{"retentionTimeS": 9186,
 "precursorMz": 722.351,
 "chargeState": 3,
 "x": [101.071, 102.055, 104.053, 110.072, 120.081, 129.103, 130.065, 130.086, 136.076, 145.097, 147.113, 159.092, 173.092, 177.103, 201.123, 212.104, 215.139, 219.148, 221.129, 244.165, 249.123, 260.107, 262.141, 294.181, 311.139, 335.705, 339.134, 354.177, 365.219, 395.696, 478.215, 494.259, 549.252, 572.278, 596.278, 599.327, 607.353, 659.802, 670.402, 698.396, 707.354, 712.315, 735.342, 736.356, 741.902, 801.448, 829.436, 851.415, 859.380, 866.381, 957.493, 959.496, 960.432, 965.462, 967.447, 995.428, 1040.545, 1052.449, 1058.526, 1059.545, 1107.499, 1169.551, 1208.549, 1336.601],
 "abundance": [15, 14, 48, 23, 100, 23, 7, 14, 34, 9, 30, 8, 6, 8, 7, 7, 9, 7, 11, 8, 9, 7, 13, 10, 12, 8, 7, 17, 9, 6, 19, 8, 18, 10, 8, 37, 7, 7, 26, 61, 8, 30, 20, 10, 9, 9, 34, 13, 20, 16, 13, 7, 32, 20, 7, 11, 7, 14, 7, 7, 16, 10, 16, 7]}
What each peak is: 147.113 is y1 +K, 262.141 is y2 +D, 478.215 is y4 +SE, 549.252 is y5 +A, 712.315 is y6 +Y, 859.380 is y7 +F, 960.432 is y8 +T, 1107.499 is y9 +F, 1208.549 is y10 +T, 1336.601 is y11 +Q, 599.327 is b6, 698.396 is b7 +V, 829.436 is b8 +M, 957.493 is b9 +Q, 129.103 is y1-H2O, 130.086 is y1-NH3, 659.802 is y11-H2O(2+), 670.402 is a7, 221.129 is int(TF-CO), 249.123 is int(TF), 260.107 is int(MQ), 311.139 is int(FY), 101.071 is immonium Q, 102.055 is immonium E, 104.053 is immonium M, 120.081 is immonium F, 136.076 is immonium Y
Potential peptides:
- LRAGSNVMQTFTFYASEDK (confident)
Modified residues: none
Chemical formula: C95H145N25O31S
Share of listed intensity explained: 65%
Bonds covered: 12 of 18
From protein: Betaine--homocysteine S-methyltransferase 1 (BHMT, Q93088)
Observed mass: 2164.031 Da

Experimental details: This sample is of Homo sapiens origin. Recorded for this sample: method: Q Exactive, LC-MS/MS. Fragmentation mode: HCD.